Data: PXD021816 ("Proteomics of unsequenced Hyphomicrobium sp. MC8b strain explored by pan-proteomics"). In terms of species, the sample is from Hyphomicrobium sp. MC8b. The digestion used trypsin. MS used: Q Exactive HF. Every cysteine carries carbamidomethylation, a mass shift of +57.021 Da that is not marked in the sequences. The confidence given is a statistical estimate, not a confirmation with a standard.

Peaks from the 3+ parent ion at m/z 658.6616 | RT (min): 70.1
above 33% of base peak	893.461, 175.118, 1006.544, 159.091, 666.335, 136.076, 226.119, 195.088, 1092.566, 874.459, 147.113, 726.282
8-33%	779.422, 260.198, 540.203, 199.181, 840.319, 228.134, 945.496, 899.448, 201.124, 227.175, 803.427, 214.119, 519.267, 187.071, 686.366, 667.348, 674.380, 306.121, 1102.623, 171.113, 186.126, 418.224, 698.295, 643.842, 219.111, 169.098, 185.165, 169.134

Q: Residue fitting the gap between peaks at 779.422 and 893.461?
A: Gap of 114.039 observed, consistent with residue mass 114.043 for asparagine (N).

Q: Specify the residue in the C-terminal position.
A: R = arginine.

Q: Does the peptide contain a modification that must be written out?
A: Modifications to report: none.

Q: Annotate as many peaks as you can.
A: y7 (893.46), y1 (175.12), y8 (1006.54), imm(W) (159.09), y5 (666.34), b2 (195.09), b6 (726.28), y6 (779.42), b5 (540.20), b7 (840.32), int. LN (228.13), y4 (519.27), int. GE (187.07), b3-18 (306.12), y3 (418.22)

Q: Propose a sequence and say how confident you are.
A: HGESEWNKLNLFTGWR
Estimated confidence: near certain, 99%
Not ruled out: none

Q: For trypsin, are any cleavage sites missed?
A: The peptide has 1, after K8.

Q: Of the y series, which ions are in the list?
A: y1, y3, y4, y5, y6, y7 and y8.

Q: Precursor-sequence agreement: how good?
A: The deviation from the calculated m/z of 658.6587 is +4.3 ppm.

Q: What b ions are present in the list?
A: b2, b5, b6 and b7.